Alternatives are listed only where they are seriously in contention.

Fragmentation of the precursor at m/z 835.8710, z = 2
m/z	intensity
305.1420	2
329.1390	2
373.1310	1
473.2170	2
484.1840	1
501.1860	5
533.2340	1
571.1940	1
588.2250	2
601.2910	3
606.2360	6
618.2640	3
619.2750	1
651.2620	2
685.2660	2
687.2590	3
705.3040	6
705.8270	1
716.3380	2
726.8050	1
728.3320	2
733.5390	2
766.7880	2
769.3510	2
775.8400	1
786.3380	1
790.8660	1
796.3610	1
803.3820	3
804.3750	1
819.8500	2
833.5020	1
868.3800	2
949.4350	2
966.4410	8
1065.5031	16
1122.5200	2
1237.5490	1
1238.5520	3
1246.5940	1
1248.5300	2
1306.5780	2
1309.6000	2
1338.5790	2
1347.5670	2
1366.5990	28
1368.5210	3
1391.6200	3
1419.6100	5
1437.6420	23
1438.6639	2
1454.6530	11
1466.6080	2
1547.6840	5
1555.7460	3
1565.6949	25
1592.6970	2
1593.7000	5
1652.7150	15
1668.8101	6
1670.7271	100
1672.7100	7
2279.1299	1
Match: VGMGQKDSYVGDEAQS
Estimated confidence: 99%
Error: +1.2 ppm
Bonds covered: 11 of 15
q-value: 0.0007
Precursor neutral mass: 1669.727 Da
Termini: one end was not made by the enzyme
Order taken from the database: G2-Q5, K6-D7
Annotated peaks: y3 = 305.1420, b5 = 473.2170, y6-H2O = 588.2250, y6 = 606.2360, b12 2+ = 619.2750, y7 = 705.3040, b7 = 716.3380, y15 2+ = 786.3380, b8 = 803.3820, y8 = 868.3800, b9 = 966.4410, b10 = 1065.5031, b11 = 1122.5200, b12 = 1237.5490, b13 = 1366.5990, b14-H2O = 1419.6100, b14 = 1437.6420, b15-H2O = 1547.6840, b15 = 1565.6949, precursor = 1670.7271

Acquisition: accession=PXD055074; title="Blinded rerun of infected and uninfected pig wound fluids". The origin of the sample is Sus scrofa domesticus. Recorded for this sample: material: wound fluid from dressing; time: 24 hours post infection (day 1); extract: endogenous peptides (30 kDa filtrate). Proteins were proteolysed with trypsin. What were the spectra measured on? timsTOF HT.